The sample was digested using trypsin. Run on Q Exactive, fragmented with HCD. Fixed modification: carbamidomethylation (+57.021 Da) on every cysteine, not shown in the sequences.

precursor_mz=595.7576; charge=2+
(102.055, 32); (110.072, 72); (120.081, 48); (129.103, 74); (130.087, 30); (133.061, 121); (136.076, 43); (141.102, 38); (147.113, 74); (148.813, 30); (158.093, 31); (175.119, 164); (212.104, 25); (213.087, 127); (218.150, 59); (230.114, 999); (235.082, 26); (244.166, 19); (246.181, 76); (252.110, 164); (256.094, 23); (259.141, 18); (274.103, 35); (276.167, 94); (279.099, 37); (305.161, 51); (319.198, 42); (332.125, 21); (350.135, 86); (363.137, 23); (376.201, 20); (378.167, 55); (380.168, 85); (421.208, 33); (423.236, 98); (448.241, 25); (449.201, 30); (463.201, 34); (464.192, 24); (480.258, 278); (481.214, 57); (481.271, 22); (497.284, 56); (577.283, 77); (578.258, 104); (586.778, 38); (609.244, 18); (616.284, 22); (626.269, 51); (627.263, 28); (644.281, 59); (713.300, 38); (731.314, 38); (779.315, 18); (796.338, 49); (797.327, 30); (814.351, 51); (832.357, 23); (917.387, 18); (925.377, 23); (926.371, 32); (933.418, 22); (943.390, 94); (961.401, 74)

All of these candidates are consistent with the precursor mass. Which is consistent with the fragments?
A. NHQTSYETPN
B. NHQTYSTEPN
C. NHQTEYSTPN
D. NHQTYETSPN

Candidate B.

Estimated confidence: firm
Identified fragments: y1 133.061 | y2 230.114 | b2 252.110 | b3 380.168 | b4 481.214 | b5 644.281 | b6 731.314 | b7 832.357 | b8 961.401 | y2-18 212.104 | y2-17 213.087 | b2-17 235.082 | b3-17 363.137 | b4-18 463.201 | b4-17 464.192 | b5-18 626.269 | b6-18 713.300 | b7-18 814.351 | b8-18 943.390 | a5 616.284 | E immonium 102.055 | H immonium 110.072 | Y immonium 136.076